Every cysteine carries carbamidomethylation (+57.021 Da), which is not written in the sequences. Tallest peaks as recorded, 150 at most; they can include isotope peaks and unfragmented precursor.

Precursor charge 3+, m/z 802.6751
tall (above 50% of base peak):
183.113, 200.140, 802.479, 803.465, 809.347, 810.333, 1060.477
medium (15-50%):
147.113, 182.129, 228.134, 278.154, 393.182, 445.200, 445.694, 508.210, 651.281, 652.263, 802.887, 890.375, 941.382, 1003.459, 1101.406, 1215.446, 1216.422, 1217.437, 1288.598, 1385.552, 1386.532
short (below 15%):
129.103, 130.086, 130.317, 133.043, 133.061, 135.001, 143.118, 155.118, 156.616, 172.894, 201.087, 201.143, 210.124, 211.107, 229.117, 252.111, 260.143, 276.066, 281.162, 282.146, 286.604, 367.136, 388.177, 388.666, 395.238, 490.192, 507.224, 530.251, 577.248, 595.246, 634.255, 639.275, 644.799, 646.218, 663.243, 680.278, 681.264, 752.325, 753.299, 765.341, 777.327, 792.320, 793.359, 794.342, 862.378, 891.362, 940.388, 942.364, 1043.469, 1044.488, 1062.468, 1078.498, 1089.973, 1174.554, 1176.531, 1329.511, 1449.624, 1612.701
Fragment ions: 147.113 [y1] | 278.154 [y2] | 393.182 [y3] | 507.224 [y4] | 651.281 [y6] | 752.325 [y7] | 809.347 [y8] | 940.388 [y9] | 1215.446 [y11] | 1385.552 [y13] | 228.134 [b2] | 794.342 [b7] | 1078.498 [b10] | 129.103 [y1-H2O] | 130.086 [y1-NH3] | 260.143 [y2-H2O] | 490.192 [y4-NH3] | 634.255 [y6-NH3] | 792.320 [y8-NH3] | 210.124 [b2-H2O] | 211.107 [b2-NH3] | 281.162 [b3-H2O] | 282.146 [b3-NH3] | 639.275 [b6-H2O] | 388.666 [b7-H2O²⁺] | 890.375 [b8-H2O] | 891.362 [b8-NH3] | 445.694 [b8-H2O²⁺] | 1003.459 [b9-H2O] | 1060.477 [b10-H2O] | 1174.554 [b11-NH3] | 1288.598 [b12-H2O] | 644.799 [b12-H2O²⁺] | 200.140 [a2] | 201.087 [internal-AE] | 229.117 [internal-ID] | 252.111 [internal-NH] | 276.066 [internal-DC] | 367.136 [internal-N[+0.9840]NH] | 133.043 [imm(C(cam))] | 201.143 [a2 M+1]
Possible sequences: {"QVAEN[+0.9840]NHNLGIDCMGTGSNDMK": "45%", "QVAENN[+0.9840]HNLGIDCMGTGSNDMK": "35%", "QVAENNHNLGIDCMGTGSN[+0.9840]DMK": "10%", "QVAENNHN[+0.9840]LGIDCMGTGSNDMK": "5%"}
The fragments leave the site open.
Protein: T-complex protein 1 subunit epsilon (LOC113504153, A0A7E5WP28); Position in protein: 482-503; Species: Trichoplusia ni; Observed mass: 2405.003 Da

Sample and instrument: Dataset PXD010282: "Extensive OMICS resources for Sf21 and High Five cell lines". The study covers Spodoptera frugiperda and Trichoplusia ni. Recorded for this sample: strain: High Five; material: cells; extract: tryptic peptides, high pH reversed-phase prefractionated; method: MaxQuant Andromeda peak list, HCD FTMS. Peptides were produced with trypsin as the protease. Peaks come from MaxQuant's processed lists, in which most multiply charged fragments are given as 1+.